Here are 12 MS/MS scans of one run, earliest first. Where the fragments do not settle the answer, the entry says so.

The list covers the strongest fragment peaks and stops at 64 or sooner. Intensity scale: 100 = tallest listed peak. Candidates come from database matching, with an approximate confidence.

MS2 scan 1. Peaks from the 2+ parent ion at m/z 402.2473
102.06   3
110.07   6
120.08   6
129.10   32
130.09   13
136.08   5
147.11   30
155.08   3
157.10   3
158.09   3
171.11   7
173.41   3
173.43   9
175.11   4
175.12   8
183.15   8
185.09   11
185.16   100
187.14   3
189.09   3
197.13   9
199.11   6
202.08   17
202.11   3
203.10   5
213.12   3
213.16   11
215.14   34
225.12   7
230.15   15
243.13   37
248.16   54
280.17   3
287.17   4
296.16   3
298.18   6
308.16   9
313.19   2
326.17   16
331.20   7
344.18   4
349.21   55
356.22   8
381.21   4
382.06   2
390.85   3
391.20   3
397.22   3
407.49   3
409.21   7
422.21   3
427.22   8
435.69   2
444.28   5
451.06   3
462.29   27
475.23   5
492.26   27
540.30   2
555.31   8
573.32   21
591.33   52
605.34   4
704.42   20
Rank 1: VIELTTK
Reliability: fairly confident
Not ruled out: none found
Modified residues: none | Precursor error: +0.0 ppm | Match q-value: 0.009
Marked peaks:
102.06   3 (imm E)
110.07   6 (unknown)
120.08   6 (unknown)
129.10   32 (y1-18)
130.09   13 (y1-17)
136.08   5 (unknown)
147.11   30 (y1)
155.08   3 (unknown)
157.10   3 (unknown)
158.09   3 (unknown)
171.11   7 (unknown)
173.41   3 (unknown)
173.43   9 (unknown)
175.11   4 (internal TT-28)
175.12   8 (unknown)
183.15   8 (unknown)
185.09   11 (internal TT-18)
185.16   100 (a2)
187.14   3 (internal LT-28)
189.09   3 (unknown)
197.13   9 (internal LT-18)
199.11   6 (unknown)
202.08   17 (unknown)
202.11   3 (unknown)
203.10   5 (internal TT)
213.12   3 (unknown)
213.16   11 (b2)
215.14   34 (internal LT)
225.12   7 (internal IE-18)
230.15   15 (y2-18)
243.13   37 (internal IE)
248.16   54 (y2)
280.17   3 (unknown)
287.17   4 (unknown)
296.16   3 (unknown)
298.18   6 (unknown)
308.16   9 (unknown)
313.19   2 (unknown)
326.17   16 (internal ELT-18)
331.20   7 (y3-18)
344.18   4 (internal ELT)
349.21   55 (y3)
356.22   8 (internal IEL)
381.21   4 (unknown)
382.06   2 (unknown)
390.85   3 (unknown)
391.20   3 (unknown)
397.22   3 (unknown)
407.49   3 (unknown)
409.21   7 (unknown)
422.21   3 (unknown)
427.22   8 (unknown)
435.69   2 (unknown)
444.28   5 (y4-18)
451.06   3 (unknown)
462.29   27 (y4)
475.23   5 (unknown)
492.26   27 (unknown)
540.30   2 (unknown)
555.31   8 (unknown)
573.32   21 (y5-18)
591.33   52 (y5)
605.34   4 (unknown)
704.42   20 (y6)

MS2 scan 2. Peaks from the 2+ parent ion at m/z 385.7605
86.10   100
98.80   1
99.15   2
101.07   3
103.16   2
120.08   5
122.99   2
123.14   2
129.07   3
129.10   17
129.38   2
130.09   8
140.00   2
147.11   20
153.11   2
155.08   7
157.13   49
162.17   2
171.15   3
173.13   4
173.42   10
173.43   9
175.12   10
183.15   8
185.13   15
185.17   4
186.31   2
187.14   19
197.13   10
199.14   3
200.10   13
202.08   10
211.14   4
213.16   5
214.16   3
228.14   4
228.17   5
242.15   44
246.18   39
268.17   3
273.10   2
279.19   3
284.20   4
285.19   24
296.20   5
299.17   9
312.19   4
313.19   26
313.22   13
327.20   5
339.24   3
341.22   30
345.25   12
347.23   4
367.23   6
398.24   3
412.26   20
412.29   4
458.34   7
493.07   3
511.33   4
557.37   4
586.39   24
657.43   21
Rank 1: LAGALVVK
Reliability: fairly confident
Not ruled out: none found
Modified residues: none | Precursor error: +0.4 ppm | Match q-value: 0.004
Marked peaks:
86.10   100 (imm L/I)
98.80   1 (unknown)
99.15   2 (unknown)
101.07   3 (internal AG-28)
103.16   2 (unknown)
120.08   5 (unknown)
122.99   2 (unknown)
123.14   2 (unknown)
129.07   3 (internal AG)
129.10   17 (y1-18)
129.38   2 (unknown)
130.09   8 (y1-17)
140.00   2 (unknown)
147.11   20 (y1)
153.11   2 (unknown)
155.08   7 (unknown)
157.13   49 (a2)
162.17   2 (unknown)
171.15   3 (internal VV-28)
173.13   4 (unknown)
173.42   10 (unknown)
173.43   9 (unknown)
175.12   10 (unknown)
183.15   8 (unknown)
185.13   15 (b2)
185.17   4 (internal LV-28)
186.31   2 (unknown)
187.14   19 (unknown)
197.13   10 (unknown)
199.14   3 (internal VV)
200.10   13 (internal AGA)
202.08   10 (unknown)
211.14   4 (unknown)
213.16   5 (internal LV)
214.16   3 (a3)
228.14   4 (unknown)
228.17   5 (y2-18)
242.15   44 (b3)
246.18   39 (y2)
268.17   3 (unknown)
273.10   2 (unknown)
279.19   3 (unknown)
284.20   4 (internal ALV)
285.19   24 (a4)
296.20   5 (unknown)
299.17   9 (unknown)
312.19   4 (unknown)
313.19   26 (b4)
313.22   13 (unknown)
327.20   5 (unknown)
339.24   3 (unknown)
341.22   30 (internal GALV)
345.25   12 (y3)
347.23   4 (unknown)
367.23   6 (unknown)
398.24   3 (unknown)
412.26   20 (unknown)
412.29   4 (unknown)
458.34   7 (y4)
493.07   3 (unknown)
511.33   4 (unknown)
557.37   4 (unknown)
586.39   24 (y6)
657.43   21 (y7)

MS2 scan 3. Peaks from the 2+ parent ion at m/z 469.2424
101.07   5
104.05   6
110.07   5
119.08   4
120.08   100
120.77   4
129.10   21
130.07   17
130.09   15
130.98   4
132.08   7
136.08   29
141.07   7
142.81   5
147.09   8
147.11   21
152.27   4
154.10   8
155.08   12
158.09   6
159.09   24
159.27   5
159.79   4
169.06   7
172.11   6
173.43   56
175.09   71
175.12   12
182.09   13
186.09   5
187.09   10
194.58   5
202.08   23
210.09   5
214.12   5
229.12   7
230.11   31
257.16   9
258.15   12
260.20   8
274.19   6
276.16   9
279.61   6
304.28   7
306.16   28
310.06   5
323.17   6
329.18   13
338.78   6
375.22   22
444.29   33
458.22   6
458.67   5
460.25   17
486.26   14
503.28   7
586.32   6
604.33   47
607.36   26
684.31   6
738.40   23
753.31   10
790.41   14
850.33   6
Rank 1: FWTQVEK
Reliability: confident
Not ruled out: none found
Modified residues: none | Precursor error: -0.3 ppm | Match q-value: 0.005
Marked peaks:
101.07   5 (imm Q)
104.05   6 (unknown)
110.07   5 (unknown)
119.08   4 (unknown)
120.08   100 (imm F)
120.77   4 (unknown)
129.10   21 (y1-18)
130.07   17 (unknown)
130.09   15 (y1-17)
130.98   4 (unknown)
132.08   7 (unknown)
136.08   29 (unknown)
141.07   7 (unknown)
142.81   5 (unknown)
147.09   8 (unknown)
147.11   21 (y1)
152.27   4 (unknown)
154.10   8 (unknown)
155.08   12 (unknown)
158.09   6 (unknown)
159.09   24 (imm W)
159.27   5 (unknown)
159.79   4 (unknown)
169.06   7 (unknown)
172.11   6 (unknown)
173.43   56 (unknown)
175.09   71 (unknown)
175.12   12 (unknown)
182.09   13 (unknown)
186.09   5 (unknown)
187.09   10 (unknown)
194.58   5 (unknown)
202.08   23 (unknown)
210.09   5 (unknown)
214.12   5 (unknown)
229.12   7 (unknown)
230.11   31 (unknown)
257.16   9 (unknown)
258.15   12 (y2-18)
260.20   8 (unknown)
274.19   6 (unknown)
276.16   9 (y2)
279.61   6 (unknown)
304.28   7 (unknown)
306.16   28 (a2)
310.06   5 (unknown)
323.17   6 (unknown)
329.18   13 (internal TQV)
338.78   6 (unknown)
375.22   22 (y3)
444.29   33 (unknown)
458.22   6 (internal TQVE)
458.67   5 (unknown)
460.25   17 (unknown)
486.26   14 (y4-17)
503.28   7 (y4)
586.32   6 (y5-18)
604.33   47 (y5)
607.36   26 (unknown)
684.31   6 (unknown)
738.40   23 (unknown)
753.31   10 (unknown)
790.41   14 (y6)
850.33   6 (unknown)

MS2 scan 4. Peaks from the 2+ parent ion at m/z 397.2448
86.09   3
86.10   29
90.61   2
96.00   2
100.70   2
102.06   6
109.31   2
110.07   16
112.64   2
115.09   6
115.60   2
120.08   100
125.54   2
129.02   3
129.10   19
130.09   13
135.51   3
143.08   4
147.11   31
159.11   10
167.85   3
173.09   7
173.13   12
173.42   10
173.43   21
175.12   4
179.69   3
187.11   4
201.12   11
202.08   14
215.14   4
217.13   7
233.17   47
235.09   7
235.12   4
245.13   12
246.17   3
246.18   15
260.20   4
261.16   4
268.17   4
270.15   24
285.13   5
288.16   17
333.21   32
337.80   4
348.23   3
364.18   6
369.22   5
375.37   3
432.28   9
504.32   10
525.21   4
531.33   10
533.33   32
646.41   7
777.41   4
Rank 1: FITVSVK
Reliability: fairly confident
Not ruled out: none found
Modified residues: none | Precursor error: +0.6 ppm | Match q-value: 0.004
Marked peaks:
86.09   3 (unknown)
86.10   29 (imm L/I)
90.61   2 (unknown)
96.00   2 (unknown)
100.70   2 (unknown)
102.06   6 (unknown)
109.31   2 (unknown)
110.07   16 (unknown)
112.64   2 (unknown)
115.09   6 (unknown)
115.60   2 (unknown)
120.08   100 (imm F)
125.54   2 (unknown)
129.02   3 (unknown)
129.10   19 (y1-18)
130.09   13 (y1-17)
135.51   3 (unknown)
143.08   4 (unknown)
147.11   31 (y1)
159.11   10 (internal VS-28)
167.85   3 (unknown)
173.09   7 (unknown)
173.13   12 (internal TV-28)
173.42   10 (unknown)
173.43   21 (unknown)
175.12   4 (unknown)
179.69   3 (unknown)
187.11   4 (internal VS)
201.12   11 (internal TV)
202.08   14 (unknown)
215.14   4 (internal IT)
217.13   7 (unknown)
233.17   47 (a2)
235.09   7 (unknown)
235.12   4 (unknown)
245.13   12 (unknown)
246.17   3 (unknown)
246.18   15 (y2)
260.20   4 (unknown)
261.16   4 (b2)
268.17   4 (unknown)
270.15   24 (internal TVS-18)
285.13   5 (unknown)
288.16   17 (internal TVS)
333.21   32 (y3)
337.80   4 (unknown)
348.23   3 (unknown)
364.18   6 (unknown)
369.22   5 (unknown)
375.37   3 (unknown)
432.28   9 (y4)
504.32   10 (unknown)
525.21   4 (unknown)
531.33   10 (unknown)
533.33   32 (y5)
646.41   7 (y6)
777.41   4 (unknown)

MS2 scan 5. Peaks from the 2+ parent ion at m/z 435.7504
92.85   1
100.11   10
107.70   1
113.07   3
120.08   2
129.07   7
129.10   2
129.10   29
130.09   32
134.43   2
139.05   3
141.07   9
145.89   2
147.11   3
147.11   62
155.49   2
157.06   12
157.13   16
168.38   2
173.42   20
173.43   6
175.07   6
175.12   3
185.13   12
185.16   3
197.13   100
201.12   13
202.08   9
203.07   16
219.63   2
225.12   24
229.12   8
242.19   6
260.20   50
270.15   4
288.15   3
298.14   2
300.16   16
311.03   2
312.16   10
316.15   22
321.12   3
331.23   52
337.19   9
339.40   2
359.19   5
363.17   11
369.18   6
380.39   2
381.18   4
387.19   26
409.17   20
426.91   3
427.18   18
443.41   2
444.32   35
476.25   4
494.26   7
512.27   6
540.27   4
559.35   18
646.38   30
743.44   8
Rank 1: [Gln->pyro-Glu]-QLSDAIIK
Reliability: doubtful
Not ruled out: [Gln->pyro-Glu]-QISDALIK (doubtful); [Gln->pyro-Glu]-QLSDALLK (doubtful)
Mass alone cannot separate the I and L versions.
Marked peaks, assuming the first:
92.85   1 (unknown)
100.11   10 (unknown)
107.70   1 (unknown)
113.07   3 (unknown)
120.08   2 (unknown)
129.07   7 (unknown)
129.10   2 (unknown)
129.10   29 (y1-18)
130.09   32 (y1-17)
134.43   2 (unknown)
139.05   3 (unknown)
141.07   9 (unknown)
145.89   2 (unknown)
147.11   3 (unknown)
147.11   62 (y1)
155.49   2 (unknown)
157.06   12 (unknown)
157.13   16 (internal AI-28)
168.38   2 (unknown)
173.42   20 (unknown)
173.43   6 (unknown)
175.07   6 (internal SD-28)
175.12   3 (unknown)
185.13   12 (internal AI)
185.16   3 (unknown)
197.13   100 (a2)
201.12   13 (internal LS)
202.08   9 (unknown)
203.07   16 (internal SD)
219.63   2 (unknown)
225.12   24 (b2)
229.12   8 (unknown)
242.19   6 (y2-18)
260.20   50 (y2)
270.15   4 (unknown)
288.15   3 (unknown)
298.14   2 (internal LSD-18)
300.16   16 (internal DAI)
311.03   2 (unknown)
312.16   10 (b3)
316.15   22 (internal LSD)
321.12   3 (unknown)
331.23   52 (unknown)
337.19   9 (unknown)
339.40   2 (unknown)
359.19   5 (unknown)
363.17   11 (unknown)
369.18   6 (unknown)
380.39   2 (unknown)
381.18   4 (unknown)
387.19   26 (internal LSDA)
409.17   20 (b4-18)
426.91   3 (unknown)
427.18   18 (b4)
443.41   2 (unknown)
444.32   35 (y4)
476.25   4 (unknown)
494.26   7 (unknown)
512.27   6 (unknown)
540.27   4 (unknown)
559.35   18 (y5)
646.38   30 (y6)
743.44   8 (unknown)

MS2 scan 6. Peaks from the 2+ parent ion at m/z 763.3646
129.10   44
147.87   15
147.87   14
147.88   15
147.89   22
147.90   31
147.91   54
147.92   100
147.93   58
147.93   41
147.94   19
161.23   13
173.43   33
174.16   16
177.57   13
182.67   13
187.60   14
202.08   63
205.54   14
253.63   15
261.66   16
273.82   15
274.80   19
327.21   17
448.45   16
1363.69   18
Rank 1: unassigned

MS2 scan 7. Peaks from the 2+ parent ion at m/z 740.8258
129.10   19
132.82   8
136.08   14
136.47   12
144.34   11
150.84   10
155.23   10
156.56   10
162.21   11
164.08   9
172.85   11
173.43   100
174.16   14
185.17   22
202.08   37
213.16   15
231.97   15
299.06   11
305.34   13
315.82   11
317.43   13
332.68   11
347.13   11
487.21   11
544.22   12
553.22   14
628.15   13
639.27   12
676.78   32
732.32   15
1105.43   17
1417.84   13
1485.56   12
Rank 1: no confident match

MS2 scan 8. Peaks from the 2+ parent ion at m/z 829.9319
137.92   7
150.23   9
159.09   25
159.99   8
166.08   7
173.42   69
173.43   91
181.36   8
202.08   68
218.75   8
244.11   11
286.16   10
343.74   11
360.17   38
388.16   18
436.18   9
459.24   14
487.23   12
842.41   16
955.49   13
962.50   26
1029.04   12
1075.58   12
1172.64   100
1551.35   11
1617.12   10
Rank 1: GSGWVPIGSMQVELAK
Reliability: fairly confident
Not ruled out: none found
Modified residues: none | Precursor error: -0.3 ppm | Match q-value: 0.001
Marked peaks:
137.92   7 (unknown)
150.23   9 (unknown)
159.09   25 (imm W)
159.99   8 (unknown)
166.08   7 (unknown)
173.42   69 (unknown)
173.43   91 (unknown)
181.36   8 (unknown)
202.08   68 (unknown)
218.75   8 (unknown)
244.11   11 (unknown)
286.16   10 (unknown)
343.74   11 (unknown)
360.17   38 (a4)
388.16   18 (b4)
436.18   9 (unknown)
459.24   14 (a5)
487.23   12 (b5)
842.41   16 (unknown)
955.49   13 (unknown)
962.50   26 (y9)
1029.04   12 (unknown)
1075.58   12 (y10)
1172.64   100 (y11)
1551.35   11 (unknown)
1617.12   10 (unknown)

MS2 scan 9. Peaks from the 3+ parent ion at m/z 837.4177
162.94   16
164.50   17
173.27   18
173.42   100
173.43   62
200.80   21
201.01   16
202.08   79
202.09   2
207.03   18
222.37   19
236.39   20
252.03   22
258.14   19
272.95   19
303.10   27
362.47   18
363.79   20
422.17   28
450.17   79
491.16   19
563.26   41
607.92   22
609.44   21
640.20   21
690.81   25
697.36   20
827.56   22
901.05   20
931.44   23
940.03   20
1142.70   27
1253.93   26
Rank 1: unknown

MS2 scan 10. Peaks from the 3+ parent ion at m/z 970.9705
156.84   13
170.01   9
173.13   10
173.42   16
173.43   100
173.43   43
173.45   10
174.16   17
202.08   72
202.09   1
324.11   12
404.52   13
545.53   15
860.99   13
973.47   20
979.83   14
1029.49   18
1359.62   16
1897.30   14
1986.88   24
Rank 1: no confident match

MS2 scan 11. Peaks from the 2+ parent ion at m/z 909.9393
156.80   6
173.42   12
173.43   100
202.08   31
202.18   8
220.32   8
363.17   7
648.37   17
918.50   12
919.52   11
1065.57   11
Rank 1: EAYQDFFGVNPIGSFK
Reliability: tentative
Not ruled out: none found
Marked peaks:
156.80   6 (unknown)
173.42   12 (unknown)
173.43   100 (unknown)
202.08   31 (unknown)
202.18   8 (unknown)
220.32   8 (unknown)
363.17   7 (unknown)
648.37   17 (y6)
918.50   12 (y9)
919.52   11 (unknown)
1065.57   11 (y10)

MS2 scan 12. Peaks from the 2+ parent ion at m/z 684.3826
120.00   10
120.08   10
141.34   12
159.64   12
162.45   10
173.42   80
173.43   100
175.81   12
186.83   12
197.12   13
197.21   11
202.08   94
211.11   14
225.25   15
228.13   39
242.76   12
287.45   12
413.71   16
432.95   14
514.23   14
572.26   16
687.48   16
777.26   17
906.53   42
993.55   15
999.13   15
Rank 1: LNFSPLSFITTK
Reliability: fairly confident
Not ruled out: none found
Modified residues: none | Precursor error: +0.7 ppm | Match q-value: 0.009
Marked peaks:
120.00   10 (unknown)
120.08   10 (imm F)
141.34   12 (unknown)
159.64   12 (unknown)
162.45   10 (unknown)
173.42   80 (unknown)
173.43   100 (unknown)
175.81   12 (unknown)
186.83   12 (unknown)
197.12   13 (unknown)
197.21   11 (unknown)
202.08   94 (unknown)
211.11   14 (b2-17)
225.25   15 (unknown)
228.13   39 (b2)
242.76   12 (unknown)
287.45   12 (unknown)
413.71   16 (unknown)
432.95   14 (unknown)
514.23   14 (unknown)
572.26   16 (unknown)
687.48   16 (unknown)
777.26   17 (unknown)
906.53   42 (y8)
993.55   15 (y9)
999.13   15 (unknown)

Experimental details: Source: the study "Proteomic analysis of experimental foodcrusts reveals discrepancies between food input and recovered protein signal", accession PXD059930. Protease: trypsin. The instrument was Orbitrap Fusion, and the fragmentation method was HCD.